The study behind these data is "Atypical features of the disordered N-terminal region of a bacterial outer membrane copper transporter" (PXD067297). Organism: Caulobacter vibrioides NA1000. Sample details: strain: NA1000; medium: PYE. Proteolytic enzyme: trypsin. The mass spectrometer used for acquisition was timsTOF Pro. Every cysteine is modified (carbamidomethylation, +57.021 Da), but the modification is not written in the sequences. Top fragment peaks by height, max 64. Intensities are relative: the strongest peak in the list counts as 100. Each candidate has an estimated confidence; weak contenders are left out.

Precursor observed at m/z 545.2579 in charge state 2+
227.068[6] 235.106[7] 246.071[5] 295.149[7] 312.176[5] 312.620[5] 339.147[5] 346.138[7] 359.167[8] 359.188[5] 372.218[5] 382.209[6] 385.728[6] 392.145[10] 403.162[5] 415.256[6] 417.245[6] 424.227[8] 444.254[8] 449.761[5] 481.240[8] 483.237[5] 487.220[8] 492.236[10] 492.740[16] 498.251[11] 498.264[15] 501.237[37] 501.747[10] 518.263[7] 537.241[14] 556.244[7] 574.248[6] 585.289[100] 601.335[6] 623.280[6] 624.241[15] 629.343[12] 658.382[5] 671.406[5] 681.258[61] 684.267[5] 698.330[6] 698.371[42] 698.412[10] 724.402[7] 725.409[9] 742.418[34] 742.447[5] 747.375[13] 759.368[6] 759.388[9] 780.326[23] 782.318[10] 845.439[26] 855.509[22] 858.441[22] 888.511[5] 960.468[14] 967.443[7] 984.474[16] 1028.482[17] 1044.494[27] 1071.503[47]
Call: EDFLSWHR [very high, 99%]
Modifications: none
Chemical formula: C50H68N14O14
Calculated mass: 1088.5039 Da
Precursor mass error: -2.5 ppm
Bond coverage: 6 of 7
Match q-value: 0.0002
Stretches of unproven order: H7-R8
Matched peaks:
227.068[6](b2-H2O) 235.106[7](unassigned) 246.071[5](unassigned) 295.149[7](y2-NH3) 312.176[5](y2) 312.620[5](unassigned) 339.147[5](unassigned) 346.138[7](unassigned) 359.167[8](unassigned) 359.188[5](unassigned) 372.218[5](unassigned) 382.209[6](unassigned) 385.728[6](unassigned) 392.145[10](b3) 403.162[5](unassigned) 415.256[6](unassigned) 417.245[6](unassigned) 424.227[8](unassigned) 444.254[8](unassigned) 449.761[5](unassigned) 481.240[8](unassigned) 483.237[5](unassigned) 487.220[8](b4-H2O) 492.236[10](unassigned) 492.740[16](unassigned) 498.251[11](y3) 498.264[15](unassigned) 501.237[37](unassigned) 501.747[10](unassigned) 518.263[7](unassigned) 537.241[14](unassigned) 556.244[7](unassigned) 574.248[6](b5-H2O) 585.289[100](y4) 601.335[6](unassigned) 623.280[6](unassigned) 624.241[15](unassigned) 629.343[12](unassigned) 658.382[5](unassigned) 671.406[5](unassigned) 681.258[61](unassigned) 684.267[5](unassigned) 698.330[6](unassigned) 698.371[42](y5) 698.412[10](unassigned) 724.402[7](unassigned) 725.409[9](unassigned) 742.418[34](unassigned) 742.447[5](unassigned) 747.375[13](unassigned) 759.368[6](unassigned) 759.388[9](unassigned) 780.326[23](unassigned) 782.318[10](unassigned) 845.439[26](y6) 855.509[22](unassigned) 858.441[22](unassigned) 888.511[5](unassigned) 960.468[14](y7) 967.443[7](unassigned) 984.474[16](unassigned) 1028.482[17](unassigned) 1044.494[27](unassigned) 1071.503[47](unassigned)
Probable co-eluting peptide: GQKPFAIIVGCSDSR/3 at m/z 545.62, with y5 624.241, b6 629.343, y6 681.258, b7 742.418, y7 780.326, b8 855.509